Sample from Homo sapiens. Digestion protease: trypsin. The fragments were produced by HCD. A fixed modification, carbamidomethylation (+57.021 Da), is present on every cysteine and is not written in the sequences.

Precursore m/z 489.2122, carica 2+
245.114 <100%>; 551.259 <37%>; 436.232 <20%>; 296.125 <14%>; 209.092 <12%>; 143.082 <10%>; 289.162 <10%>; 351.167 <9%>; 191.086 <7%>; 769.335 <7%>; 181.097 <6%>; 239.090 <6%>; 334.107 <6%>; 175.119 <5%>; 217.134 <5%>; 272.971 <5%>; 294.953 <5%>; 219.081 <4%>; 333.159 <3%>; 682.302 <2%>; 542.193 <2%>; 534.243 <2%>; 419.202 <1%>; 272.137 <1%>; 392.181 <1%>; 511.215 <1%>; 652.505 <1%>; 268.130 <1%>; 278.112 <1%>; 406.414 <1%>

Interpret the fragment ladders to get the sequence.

The 2+ precursor at m/z 489.2122 corresponds to a neutral mass of 976.410 Da.

y series | from C-terminus | start H2O + H+ (19.018):
y1 175.119: +156.101 = R
y2 289.162: +114.043 = N
y3 436.232: +147.070 = F
y4 551.259: +115.027 = D
y5 682.302: +131.043 = M
y6 769.335: +87.033 = S
From the last y ion up to MH+: 208.08 = a gap that fits A + H (order open)

b ions read from the N-terminal end; the starting point is a proton (1.007):
b2 209.092: +208.085 = a gap that fits A + H (order open)
b3 296.125: +87.033 = S
b5 542.193: +246.068 = a gap that fits D + M (order open)
From: last b ion; to: whole peptide (MH+ - H2O); difference: 417.21 = a gap (residues unknown)

Sequence with mass gaps: {208.085}SMDFNR.

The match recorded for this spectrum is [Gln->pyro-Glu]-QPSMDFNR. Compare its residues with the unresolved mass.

- [Gln->pyro-Glu]-QP: calculated 208.085, observed 208.085
The peptide's calculated mass is 976.407 Da.

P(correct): 99%
Fragment ions: 175.119 [y1] | 181.097 [a2] | 191.086 [int(SM-CO)] | 209.092 [b2] | 219.081 [int(SM)] | 268.130 [a3] | 272.137 [y2-NH3] | 278.112 [b3-H2O] | 289.162 [y2] | 296.125 [b3] | 334.107 [int(SMD)] | 419.202 [y3-NH3] | 436.232 [y3] | 542.193 [b5] | 551.259 [y4] | 682.302 [y5] | 769.335 [y6]